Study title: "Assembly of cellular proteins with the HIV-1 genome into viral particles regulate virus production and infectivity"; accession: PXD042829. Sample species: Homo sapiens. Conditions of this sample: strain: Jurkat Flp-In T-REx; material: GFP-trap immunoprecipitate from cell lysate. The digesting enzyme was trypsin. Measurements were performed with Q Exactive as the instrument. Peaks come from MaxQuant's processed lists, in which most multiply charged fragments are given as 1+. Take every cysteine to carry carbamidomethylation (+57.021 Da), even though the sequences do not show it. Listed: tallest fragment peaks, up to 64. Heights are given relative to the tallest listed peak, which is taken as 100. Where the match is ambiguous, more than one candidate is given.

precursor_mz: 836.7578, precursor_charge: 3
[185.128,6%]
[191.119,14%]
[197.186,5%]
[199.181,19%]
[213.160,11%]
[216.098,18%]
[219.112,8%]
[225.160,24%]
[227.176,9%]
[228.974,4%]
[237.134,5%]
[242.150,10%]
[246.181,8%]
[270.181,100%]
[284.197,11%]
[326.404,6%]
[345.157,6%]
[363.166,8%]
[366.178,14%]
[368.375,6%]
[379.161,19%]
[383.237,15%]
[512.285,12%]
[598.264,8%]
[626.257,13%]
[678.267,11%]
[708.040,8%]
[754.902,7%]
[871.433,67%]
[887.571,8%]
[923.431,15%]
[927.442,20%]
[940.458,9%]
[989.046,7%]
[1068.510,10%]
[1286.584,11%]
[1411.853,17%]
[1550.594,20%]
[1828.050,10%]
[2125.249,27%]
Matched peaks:
871.433  b8
927.442  y15++
199.181  a2
227.176  b2
246.181  y2
754.902  y12++
Peptide call: LLLAEDSEEEVDFLSERRMVK, likely